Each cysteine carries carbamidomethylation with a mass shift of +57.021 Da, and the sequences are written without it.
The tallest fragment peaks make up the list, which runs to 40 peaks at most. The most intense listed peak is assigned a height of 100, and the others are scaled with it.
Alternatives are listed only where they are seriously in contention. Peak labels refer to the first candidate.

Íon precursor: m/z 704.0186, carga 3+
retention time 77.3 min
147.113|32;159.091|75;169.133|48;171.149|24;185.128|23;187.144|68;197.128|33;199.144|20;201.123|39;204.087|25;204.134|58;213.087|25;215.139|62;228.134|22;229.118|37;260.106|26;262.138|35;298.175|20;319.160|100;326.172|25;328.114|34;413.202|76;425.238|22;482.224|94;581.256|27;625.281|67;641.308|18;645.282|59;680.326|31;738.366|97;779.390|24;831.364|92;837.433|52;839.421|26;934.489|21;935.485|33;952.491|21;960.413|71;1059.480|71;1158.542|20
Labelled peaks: 147.113 y1 | 159.091 imm W | 171.149 VV-28 internal | 187.144 a2 | 197.128 b2-18 | 199.144 VV internal | 201.123 VT internal | 204.134 y2 | 213.087 DP internal | 215.139 b2 | 229.118 DL internal | 298.175 TPV internal | 319.160 y3 | 326.172 PDL internal | 328.114 DPD internal | 413.202 PVTD internal | 425.238 PDLV internal | 482.224 y4 | 625.281 PVTDPD internal | 645.282 y5 | 831.364 y6 | 839.421 b8 | 934.489 b9-18 | 952.491 b9 | 960.413 y7 | 1059.480 y8 | 1158.542 y9
Hits:
1. LTPVTDPDLVVEWYYN(deam)GK	0.99
Formula: C99H144N20O31
Mass error: +1.6 ppm
From protein: Titin (PSYICH_LOCUS13344, A0A9P0D1M7)
Location: 3268-3285
Stretches of unproven order: L1-T2, P3-D8

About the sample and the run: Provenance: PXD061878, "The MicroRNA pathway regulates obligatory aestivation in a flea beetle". Source species: Psylliodes chrysocephalus. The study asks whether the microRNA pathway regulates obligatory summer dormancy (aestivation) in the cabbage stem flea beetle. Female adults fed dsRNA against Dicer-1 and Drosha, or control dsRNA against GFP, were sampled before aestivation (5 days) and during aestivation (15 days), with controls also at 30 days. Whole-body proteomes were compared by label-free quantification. Experimental condition: material: whole body, adult females (pool of 4). Proteins were proteolysed with trypsin. Instrument: Q Exactive; fragmentation: HCD.